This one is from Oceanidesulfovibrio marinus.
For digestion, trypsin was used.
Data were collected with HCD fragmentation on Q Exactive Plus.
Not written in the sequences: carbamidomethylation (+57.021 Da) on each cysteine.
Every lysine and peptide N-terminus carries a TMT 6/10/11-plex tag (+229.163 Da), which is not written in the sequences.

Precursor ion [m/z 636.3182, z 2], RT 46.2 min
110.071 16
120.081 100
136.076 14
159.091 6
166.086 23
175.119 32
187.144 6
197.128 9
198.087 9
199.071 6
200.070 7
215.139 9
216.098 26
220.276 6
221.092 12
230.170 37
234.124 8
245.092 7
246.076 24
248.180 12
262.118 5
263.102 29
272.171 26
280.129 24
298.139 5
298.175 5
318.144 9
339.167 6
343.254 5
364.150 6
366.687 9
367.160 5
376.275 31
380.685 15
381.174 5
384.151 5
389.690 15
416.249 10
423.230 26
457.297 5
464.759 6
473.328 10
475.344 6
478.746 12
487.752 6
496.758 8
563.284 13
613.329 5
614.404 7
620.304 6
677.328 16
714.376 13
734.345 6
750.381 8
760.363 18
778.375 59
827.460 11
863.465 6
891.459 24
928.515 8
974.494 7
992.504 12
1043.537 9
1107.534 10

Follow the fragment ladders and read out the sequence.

In neutral form, the 2+ precursor at m/z 636.3182 has a mass of 1270.622 Da.

The y series goes from the C-terminus, and its starting value is water plus a proton (19.018):
y1 166.086: +147.068 = F
y2 280.129: +114.043 = N
y3 381.174: +101.045 = T
From the final y ion to the full peptide (MH+): 890.46 = an unresolved gap

Take a proton (1.007) as the start and read the b series from the N-terminus:
b1 416.249: +415.242 = W with the terminal +229.16
b2 563.284: +147.035 = M(+15.99)
b3 620.304: +57.020 = G
b4 677.328: +57.024 = G
b5 778.375: +101.047 = T
b6 891.459: +113.084 = L/I
b7 992.504: +101.045 = T
Between the last b ion and the whole peptide (MH+ - H2O): 261.11 = a gap (could be F + N, in either order)

Assigned peptide WM[+15.9949]GGTLTNF, theoretical mass 1270.622 Da. Note that the steps do not separate L from I.

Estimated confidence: 0.98
Fragment matches:
m/z 120.081: F immonium
m/z 159.091: W immonium
m/z 166.086: y1
m/z 198.087: int(GGT-H2O)
m/z 216.098: int(GGT)
m/z 230.170: whole tag
m/z 262.118: y2-H2O
m/z 263.102: y2-NH3
m/z 280.129: y2
m/z 364.150: y3-NH3
m/z 381.174: y3
m/z 416.249: b1
m/z 563.284: b2
m/z 613.329: b4-CH4SO
m/z 620.304: b3
m/z 677.328: b4
m/z 714.376: b5-CH4SO
m/z 750.381: a5
m/z 760.363: b5-H2O
m/z 778.375: b5
m/z 827.460: b6-CH4SO
m/z 863.465: a6
m/z 891.459: b6
m/z 974.494: b7-H2O
m/z 992.504: b7